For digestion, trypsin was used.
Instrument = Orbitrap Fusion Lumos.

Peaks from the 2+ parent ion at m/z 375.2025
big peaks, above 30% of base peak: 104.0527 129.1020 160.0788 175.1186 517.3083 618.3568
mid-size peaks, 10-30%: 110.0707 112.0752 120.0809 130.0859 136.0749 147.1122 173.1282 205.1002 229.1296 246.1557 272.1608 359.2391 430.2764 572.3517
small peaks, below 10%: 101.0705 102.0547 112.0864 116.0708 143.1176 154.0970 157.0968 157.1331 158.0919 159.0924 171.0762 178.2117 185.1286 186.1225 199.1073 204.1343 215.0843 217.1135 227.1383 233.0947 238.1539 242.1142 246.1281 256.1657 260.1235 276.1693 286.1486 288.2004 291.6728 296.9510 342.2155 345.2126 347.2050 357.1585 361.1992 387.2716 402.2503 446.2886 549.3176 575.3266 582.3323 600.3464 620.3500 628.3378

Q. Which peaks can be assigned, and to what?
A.
175.1186 → y1
246.1557 → y2
359.2391 → y3
430.2764 → y4
517.3083 → y5
618.3568 → y6
233.0947 → b2
158.0919 → y1-NH3
229.1296 → y2-NH3
342.2155 → y3-NH3
600.3464 → y6-H2O
215.0843 → b2-H2O
205.1002 → a2
157.1331 → int. AI-CO
185.1286 → int. AI
242.1142 → int. TSA-H2O
256.1657 → int. AIA
260.1235 → int. TSA
272.1608 → int. SAI
104.0527 → imm. M
112.0864 → imm. R-NH3

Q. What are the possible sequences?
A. MTSAIAR [99%]

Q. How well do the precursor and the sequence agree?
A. Using the theoretical m/z of 375.2024, one obtains an error of +0.4 ppm.

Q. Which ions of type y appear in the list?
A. y1, y2, y3, y4, y5 and y6.

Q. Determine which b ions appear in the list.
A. b2.

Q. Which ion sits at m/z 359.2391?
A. m/z 359.2391, ion y3, the last 3 residues (IAR), charge 1+.